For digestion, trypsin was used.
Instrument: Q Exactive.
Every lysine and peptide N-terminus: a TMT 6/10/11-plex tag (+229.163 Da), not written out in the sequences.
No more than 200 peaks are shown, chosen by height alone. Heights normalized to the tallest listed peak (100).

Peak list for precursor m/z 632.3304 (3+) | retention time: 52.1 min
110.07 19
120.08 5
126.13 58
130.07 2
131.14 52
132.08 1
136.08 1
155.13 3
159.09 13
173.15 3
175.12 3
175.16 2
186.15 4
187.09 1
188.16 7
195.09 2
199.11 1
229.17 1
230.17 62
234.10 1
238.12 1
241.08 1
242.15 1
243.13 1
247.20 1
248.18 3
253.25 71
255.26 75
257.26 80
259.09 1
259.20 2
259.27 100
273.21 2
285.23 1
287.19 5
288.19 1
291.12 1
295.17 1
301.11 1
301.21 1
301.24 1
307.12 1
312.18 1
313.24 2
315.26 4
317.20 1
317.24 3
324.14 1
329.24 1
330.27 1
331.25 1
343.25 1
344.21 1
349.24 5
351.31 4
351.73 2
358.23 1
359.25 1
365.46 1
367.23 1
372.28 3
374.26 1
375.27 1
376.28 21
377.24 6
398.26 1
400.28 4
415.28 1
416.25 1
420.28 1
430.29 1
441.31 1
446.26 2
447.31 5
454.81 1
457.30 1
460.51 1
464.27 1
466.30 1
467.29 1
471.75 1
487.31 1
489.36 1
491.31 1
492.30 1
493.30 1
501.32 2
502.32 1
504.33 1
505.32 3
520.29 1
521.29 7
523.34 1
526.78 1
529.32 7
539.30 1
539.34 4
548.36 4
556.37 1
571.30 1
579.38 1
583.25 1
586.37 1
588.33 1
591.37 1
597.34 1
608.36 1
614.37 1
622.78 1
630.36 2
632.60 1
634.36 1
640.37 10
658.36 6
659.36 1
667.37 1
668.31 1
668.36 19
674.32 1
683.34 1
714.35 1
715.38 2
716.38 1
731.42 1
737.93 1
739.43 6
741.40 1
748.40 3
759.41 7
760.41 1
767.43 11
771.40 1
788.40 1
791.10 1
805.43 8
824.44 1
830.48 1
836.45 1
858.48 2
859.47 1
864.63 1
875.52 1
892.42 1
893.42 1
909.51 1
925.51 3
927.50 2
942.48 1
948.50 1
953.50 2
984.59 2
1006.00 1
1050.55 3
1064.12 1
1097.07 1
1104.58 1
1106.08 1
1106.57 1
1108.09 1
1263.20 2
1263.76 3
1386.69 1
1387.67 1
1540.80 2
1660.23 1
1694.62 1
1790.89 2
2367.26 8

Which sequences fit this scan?
FSGFVWHGNEEK (0.90)

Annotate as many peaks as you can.
y1 376.28, y2 505.32, y3 634.36, y4 748.40, y5 805.43, y6 942.48, y6++ 471.75, b1 377.24, b2 464.27, b3 521.29, b4 668.36, b5 767.43, b6 953.50, y1-NH3 359.25, y2-H2O 487.31, y5-NH3 788.40, b2-H2O 446.26, a1 349.24, a4 640.37, a5 739.43, a6 925.51, imm. H 110.07, imm. F 120.08, imm. W 159.09, intact tag 230.17, tag reporter 126.13, tag reporter 131.14

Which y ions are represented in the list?
y1, y2, y3, y4, y5 and y6.

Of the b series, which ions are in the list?
b1, b2, b3, b4, b5 and b6.

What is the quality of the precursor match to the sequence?
Error -4.5 ppm vs. calculated m/z 632.3333.

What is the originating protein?
DEK-C domain-containing protein (KIW84_054739, A0A9D4WTX6, Pisum sativum), residues 559 to 570.